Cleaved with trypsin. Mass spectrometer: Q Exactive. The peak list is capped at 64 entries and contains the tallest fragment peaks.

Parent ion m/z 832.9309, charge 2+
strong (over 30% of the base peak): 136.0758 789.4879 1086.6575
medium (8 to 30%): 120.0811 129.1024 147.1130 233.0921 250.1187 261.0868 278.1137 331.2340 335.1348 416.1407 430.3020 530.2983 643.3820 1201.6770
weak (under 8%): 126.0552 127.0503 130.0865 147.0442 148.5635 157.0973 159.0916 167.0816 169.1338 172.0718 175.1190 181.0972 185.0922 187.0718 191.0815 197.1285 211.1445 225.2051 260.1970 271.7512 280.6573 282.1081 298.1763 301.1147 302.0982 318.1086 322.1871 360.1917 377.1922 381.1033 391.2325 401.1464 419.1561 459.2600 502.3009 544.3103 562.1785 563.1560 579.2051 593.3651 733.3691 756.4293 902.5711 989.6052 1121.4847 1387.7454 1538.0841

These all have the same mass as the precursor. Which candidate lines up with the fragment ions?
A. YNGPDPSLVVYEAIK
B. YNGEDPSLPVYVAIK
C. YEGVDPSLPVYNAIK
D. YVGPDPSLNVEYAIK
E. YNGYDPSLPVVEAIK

Candidate B. Matched b and y ions by option: 6 for A, 14 for B, 3 for C, 3 for D and 6 for E.

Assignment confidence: 0.99
Fragment assignments: 147.1130 y1+, 260.1970 y2+, 331.2340 y3+, 430.3020 y4+, 593.3651 y5+, 789.4879 y7+, 902.5711 y8+, 989.6052 y9+, 1086.6575 y10+, 1201.6770 y11+, 1387.7454 y13+, 278.1137 b2+, 335.1348 b3+, 579.2051 b5+, 129.1024 y1-H2O+, 130.0865 y1-NH3+, 261.0868 b2-NH3+, 318.1086 b3-NH3+, 562.1785 b5-NH3+, 250.1187 a2+, 157.0973 PS-CO internal, 167.0816 PS-H2O internal, 169.1338 PV-CO internal, 172.0718 NG internal, 185.0922 PS internal, 187.0718 GE internal, 197.1285 PV internal, 211.1445 LP internal, 298.1763 PSL internal, 301.1147 NGE internal, 302.0982 GED internal, 360.1917 PVY internal, 416.1407 NGED internal, 459.2600 PVYV internal, 530.2983 PVYVA internal, 643.3820 PVYVAI internal, 136.0758 Imm-Y